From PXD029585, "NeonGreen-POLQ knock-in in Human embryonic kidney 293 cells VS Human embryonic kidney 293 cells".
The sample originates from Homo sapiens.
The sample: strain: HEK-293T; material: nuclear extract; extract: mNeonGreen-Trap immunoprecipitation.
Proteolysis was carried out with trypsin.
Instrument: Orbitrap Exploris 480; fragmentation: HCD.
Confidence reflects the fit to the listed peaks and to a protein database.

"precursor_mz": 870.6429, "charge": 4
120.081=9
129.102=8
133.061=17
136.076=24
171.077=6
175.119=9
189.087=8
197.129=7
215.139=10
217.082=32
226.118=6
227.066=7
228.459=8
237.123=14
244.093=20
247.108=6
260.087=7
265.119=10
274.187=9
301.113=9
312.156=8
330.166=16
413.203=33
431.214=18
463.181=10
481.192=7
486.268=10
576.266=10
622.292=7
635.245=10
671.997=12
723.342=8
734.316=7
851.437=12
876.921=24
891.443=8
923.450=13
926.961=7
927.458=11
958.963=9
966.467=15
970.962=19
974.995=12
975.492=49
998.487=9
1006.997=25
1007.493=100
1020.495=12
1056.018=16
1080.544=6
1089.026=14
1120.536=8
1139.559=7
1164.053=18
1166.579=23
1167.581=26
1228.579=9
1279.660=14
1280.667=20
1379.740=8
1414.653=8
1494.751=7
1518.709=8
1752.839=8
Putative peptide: DQGSTYSGDLESEAVSTPHSWEEELNHYALK, probability 90%
Elemental formula: C150H219N39O57
Calculated monoisotopic mass: 3478.5437 Da
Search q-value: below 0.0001
Protein: Zinc finger MYM-type protein 4 (ZMYM4, Q5VZL5)
Protein's organism: Homo sapiens
Neutral mass: 3478.542 Da
Stretches of unproven order: D1-Q2, S4-Y6, S7-L10, S16-T17, P18-H19, S20-K31
Peak assignments: 876.921 y14²⁺, 136.076 imm. Y, 244.093 b2, 970.962 y16²⁺, 1164.053 y20²⁺, 1056.018 y18²⁺, 1020.495 y17²⁺, 1228.579 y21²⁺, 301.113 b3, 1120.536 y19²⁺, 1752.839 y14, 1414.653 y25²⁺, 1518.709 y12, 129.102 y1-H2O, 227.066 b2-NH3, 260.087 int(SGD)
Probable second peptide in the scan: TDITYPAGFM(ox)DVISIDKTGENFR [z=3] - 175.119 y1, 217.082 b2, 330.166 b3, 431.214 b4, 622.292 y5, 723.342 y6, 851.437 y7, 966.467 y8, 1166.579 y10, 1279.660 y11